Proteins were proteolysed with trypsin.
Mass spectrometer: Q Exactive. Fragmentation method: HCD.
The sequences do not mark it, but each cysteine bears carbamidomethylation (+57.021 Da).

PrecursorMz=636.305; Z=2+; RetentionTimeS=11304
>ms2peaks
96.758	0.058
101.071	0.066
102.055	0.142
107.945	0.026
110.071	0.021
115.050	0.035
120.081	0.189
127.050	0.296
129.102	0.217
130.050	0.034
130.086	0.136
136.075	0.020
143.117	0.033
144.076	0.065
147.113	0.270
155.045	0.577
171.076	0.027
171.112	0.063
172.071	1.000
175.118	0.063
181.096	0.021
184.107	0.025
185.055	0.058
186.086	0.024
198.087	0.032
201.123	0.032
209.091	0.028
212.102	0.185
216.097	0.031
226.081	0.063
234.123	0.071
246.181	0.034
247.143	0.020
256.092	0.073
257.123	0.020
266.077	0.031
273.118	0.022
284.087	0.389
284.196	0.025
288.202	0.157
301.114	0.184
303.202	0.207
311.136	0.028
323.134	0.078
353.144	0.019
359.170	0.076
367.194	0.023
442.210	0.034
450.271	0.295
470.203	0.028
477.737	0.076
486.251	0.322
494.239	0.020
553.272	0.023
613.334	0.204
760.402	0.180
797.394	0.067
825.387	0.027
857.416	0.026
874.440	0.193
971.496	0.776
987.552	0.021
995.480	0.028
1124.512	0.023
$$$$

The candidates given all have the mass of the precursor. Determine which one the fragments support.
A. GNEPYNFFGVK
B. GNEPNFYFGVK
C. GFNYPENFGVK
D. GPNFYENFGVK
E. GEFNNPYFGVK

GNEPNFYFGVK, labeled B. The b and y ions that match come to 9 for A, 11 for B, 4 for C, 4 for D and 5 for E.

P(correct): 99%
Peak identities:
- 102.055: immonium E
- 120.081: immonium F
- 129.102: y(1)-H2O
- 130.086: y(1)-NH3
- 136.075: immonium Y
- 144.076: a(2)
- 147.113: y(1)
- 155.045: b(2)-NH3
- 172.071: b(2)
- 184.107: internal PN-CO
- 212.102: internal PN
- 246.181: y(2)
- 273.118: a(3)
- 284.087: b(3)-NH3
- 301.114: b(3)
- 303.202: y(3)
- 311.136: internal FY
- 359.170: internal PNF
- 450.271: y(4)
- 477.737: y(8)-NH3(2+)
- 486.251: y(8)(2+)
- 613.334: y(5)
- 760.402: y(6)
- 857.416: y(7)-NH3
- 874.440: y(7)
- 971.496: y(8)